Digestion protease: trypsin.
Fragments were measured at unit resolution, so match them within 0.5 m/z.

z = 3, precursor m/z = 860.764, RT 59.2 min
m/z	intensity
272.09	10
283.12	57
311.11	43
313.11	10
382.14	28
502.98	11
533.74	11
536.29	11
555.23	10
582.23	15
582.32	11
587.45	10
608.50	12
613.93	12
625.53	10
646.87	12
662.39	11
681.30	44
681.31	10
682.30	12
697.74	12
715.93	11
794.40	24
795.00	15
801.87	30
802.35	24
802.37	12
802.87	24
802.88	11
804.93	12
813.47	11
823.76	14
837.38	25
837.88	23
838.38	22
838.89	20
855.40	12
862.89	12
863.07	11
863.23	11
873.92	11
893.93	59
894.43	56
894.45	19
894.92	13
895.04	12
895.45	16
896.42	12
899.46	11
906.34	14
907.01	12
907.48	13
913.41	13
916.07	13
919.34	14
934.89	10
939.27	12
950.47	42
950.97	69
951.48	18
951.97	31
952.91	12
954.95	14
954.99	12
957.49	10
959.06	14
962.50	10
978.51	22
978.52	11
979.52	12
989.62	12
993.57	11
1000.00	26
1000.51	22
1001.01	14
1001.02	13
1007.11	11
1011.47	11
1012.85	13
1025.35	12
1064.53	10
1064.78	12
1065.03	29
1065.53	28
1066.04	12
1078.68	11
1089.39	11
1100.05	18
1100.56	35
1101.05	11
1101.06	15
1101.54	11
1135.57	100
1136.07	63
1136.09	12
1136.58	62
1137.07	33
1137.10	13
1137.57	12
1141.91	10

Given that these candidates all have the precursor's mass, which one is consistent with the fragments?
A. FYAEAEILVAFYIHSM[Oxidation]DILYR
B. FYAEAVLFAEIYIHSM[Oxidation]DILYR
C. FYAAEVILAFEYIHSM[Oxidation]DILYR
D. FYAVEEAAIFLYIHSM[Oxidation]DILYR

C fits best. b and y ions matched to peaks: 11 for A, 17 for B, 20 for C and 11 for D.

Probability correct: 99%
Ions assigned: y(7) at 913.41; y(12)^2 at 801.87; y(13)^2 at 837.38; y(14)^2 at 893.93; y(15)^2 at 950.97; y(17)^2 at 1064.53; y(18)^2 at 1100.56; y(19)^2 at 1135.57; b(2) at 311.11; b(3) at 382.14; b(5) at 582.23; b(6) at 681.30; b(7) at 794.40; b(9) at 978.51; b(18)^2 at 1065.53; a(2) at 283.12; y(16)^2 or b(17)-18^2 at 1000.00